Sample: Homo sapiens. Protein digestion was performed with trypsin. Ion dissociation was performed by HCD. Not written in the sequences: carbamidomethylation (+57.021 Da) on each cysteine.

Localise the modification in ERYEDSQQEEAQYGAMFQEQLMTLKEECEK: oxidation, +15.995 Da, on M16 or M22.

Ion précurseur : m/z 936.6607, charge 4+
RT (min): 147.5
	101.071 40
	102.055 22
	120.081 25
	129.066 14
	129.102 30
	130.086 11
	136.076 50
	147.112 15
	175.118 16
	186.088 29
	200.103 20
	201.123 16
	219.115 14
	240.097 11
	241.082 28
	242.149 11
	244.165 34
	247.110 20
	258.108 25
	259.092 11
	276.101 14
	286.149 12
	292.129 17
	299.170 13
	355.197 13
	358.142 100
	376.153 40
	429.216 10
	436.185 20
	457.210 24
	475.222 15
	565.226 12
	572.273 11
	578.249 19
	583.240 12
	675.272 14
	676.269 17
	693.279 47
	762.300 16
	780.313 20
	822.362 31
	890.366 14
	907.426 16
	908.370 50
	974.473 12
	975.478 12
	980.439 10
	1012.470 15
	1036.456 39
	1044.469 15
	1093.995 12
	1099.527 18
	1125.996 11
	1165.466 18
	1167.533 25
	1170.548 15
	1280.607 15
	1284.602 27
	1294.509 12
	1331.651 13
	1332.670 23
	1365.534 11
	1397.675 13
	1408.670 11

The modified residue is M16: ERYEDSQQEEAQYGAM(+15.99)FQEQLMTLKEECEK. The evidence from y9 at 1167.533, y10 at 1280.607 and y11 at 1408.670 fits M16 and not M22.

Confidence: secure, 99%
Fragment matches: 147.112 = y1, 436.185 = y3, 565.226 = y4, 822.362 = y6, 1167.533 = y9, 1280.607 = y10, 1408.670 = y11, 980.439 = y15²⁺, 1044.469 = y17²⁺, 1125.996 = y18²⁺, 286.149 = b2, 578.249 = b4, 693.279 = b5, 780.313 = b6, 908.370 = b7, 1165.466 = b9, 583.240 = b9²⁺, 1294.509 = b10, 1365.534 = b11, 129.102 = y1-H2O, 130.086 = y1-NH3, 1012.470 = y17-CH4SO²⁺, 1093.995 = y18-CH4SO²⁺, 675.272 = b5-H2O, 762.300 = b6-H2O, 890.366 = b7-H2O, 102.055 = a1, 129.066 = int(GA), 200.103 = int(AQ), 240.097 = int(QE-H2O), 241.082 = int(EE-H2O), 242.149 = int(QL), 258.108 = int(QE), 259.092 = int(EE), 276.101 = int(GAM(+15.99)), 292.129 = int(QY), 101.071 = immonium Q, 120.081 = immonium F, 136.076 = immonium Y